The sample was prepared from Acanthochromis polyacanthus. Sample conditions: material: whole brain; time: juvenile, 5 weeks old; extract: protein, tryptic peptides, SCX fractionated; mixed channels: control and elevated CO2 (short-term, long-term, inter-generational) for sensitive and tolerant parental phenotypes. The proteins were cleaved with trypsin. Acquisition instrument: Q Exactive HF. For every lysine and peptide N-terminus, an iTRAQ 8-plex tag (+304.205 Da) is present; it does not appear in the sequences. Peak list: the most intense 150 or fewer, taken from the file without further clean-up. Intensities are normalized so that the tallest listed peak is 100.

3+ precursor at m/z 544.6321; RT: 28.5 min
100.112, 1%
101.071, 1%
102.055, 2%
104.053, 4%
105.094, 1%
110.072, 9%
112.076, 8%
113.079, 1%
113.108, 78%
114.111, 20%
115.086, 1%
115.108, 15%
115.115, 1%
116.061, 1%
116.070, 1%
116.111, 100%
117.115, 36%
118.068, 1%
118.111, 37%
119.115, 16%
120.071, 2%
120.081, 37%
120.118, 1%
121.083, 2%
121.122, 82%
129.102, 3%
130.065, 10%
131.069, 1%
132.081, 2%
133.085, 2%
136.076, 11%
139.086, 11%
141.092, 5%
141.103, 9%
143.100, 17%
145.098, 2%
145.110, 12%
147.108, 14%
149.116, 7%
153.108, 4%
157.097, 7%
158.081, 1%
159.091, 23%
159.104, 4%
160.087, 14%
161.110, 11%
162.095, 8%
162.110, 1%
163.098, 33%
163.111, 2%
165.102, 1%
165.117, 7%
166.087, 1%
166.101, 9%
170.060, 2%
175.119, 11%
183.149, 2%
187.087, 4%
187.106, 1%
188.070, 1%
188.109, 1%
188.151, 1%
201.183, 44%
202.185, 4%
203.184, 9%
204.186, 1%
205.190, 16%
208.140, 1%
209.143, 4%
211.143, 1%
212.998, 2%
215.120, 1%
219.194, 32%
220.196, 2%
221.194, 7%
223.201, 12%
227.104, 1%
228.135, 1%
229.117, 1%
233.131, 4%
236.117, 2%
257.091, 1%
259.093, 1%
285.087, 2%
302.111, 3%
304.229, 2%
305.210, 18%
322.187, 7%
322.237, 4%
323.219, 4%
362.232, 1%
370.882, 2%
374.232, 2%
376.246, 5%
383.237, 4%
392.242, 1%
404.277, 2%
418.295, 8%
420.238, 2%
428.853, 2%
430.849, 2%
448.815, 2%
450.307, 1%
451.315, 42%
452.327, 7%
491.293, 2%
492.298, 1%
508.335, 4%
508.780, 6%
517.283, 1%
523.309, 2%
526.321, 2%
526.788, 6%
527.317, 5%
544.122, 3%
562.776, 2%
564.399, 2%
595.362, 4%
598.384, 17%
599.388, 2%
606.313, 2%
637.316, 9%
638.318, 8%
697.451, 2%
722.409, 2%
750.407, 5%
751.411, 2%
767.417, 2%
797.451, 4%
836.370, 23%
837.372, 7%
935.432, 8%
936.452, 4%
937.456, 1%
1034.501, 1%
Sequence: WDDDVVFK, almost certain, 99%
Mods: only the fixed ones
Chemical formula: C62[13C]14H114N16[15N]2O21
Theoretical neutral mass: 1630.8816 Da
Error: -4.4 ppm
Matched intensity: 47%
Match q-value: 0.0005
Observed mass: 1630.874 Da
Stretches of unproven order: none
Identified fragments: {"113.108": "reporter", "114.111": "reporter", "115.108": "reporter", "115.115": "reporter", "116.111": "reporter", "117.115": "reporter", "118.111": "reporter", "119.115": "reporter", "120.118": "reporter", "121.122": "reporter", "159.091": "W immonium", "305.210": "intact tag", "451.315": "y1", "491.293": "b1", "598.384": "y2", "599.388": "y2 M+1", "606.313": "b2", "697.451": "y3", "836.370": "b4", "837.372": "b4 M+1", "935.432": "b5", "1034.501": "b6"}